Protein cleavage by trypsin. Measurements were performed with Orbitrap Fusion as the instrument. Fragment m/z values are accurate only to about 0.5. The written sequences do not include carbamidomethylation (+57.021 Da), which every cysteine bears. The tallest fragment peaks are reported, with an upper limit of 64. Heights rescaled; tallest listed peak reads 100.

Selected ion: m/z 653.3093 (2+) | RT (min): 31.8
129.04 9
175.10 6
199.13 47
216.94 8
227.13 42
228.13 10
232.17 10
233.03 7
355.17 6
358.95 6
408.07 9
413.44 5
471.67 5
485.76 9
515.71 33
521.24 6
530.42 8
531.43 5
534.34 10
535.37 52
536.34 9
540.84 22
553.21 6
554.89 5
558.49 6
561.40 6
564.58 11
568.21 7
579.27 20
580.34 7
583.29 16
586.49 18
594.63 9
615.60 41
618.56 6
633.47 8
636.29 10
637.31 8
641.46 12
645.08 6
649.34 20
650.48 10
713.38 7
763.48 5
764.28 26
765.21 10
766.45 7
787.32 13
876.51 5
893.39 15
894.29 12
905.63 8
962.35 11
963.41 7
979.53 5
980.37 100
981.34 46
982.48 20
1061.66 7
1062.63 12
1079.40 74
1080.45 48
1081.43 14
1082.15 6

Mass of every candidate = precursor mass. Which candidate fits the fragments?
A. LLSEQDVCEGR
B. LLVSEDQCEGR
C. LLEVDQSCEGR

Option B.

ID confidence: near certain, 99%
Fragment assignments: y1 = 175.10, y2 = 232.17, y4 = 521.24, y5 = 649.34, y6 = 764.28, y7 = 893.39, y8 = 980.37, y9 = 1079.40, b2 = 227.13, y8-H2O = 962.35, a2 = 199.13, y5 13C = 650.48, y6 13C = 765.21, y8 13C = 981.34, y9 13C = 1080.45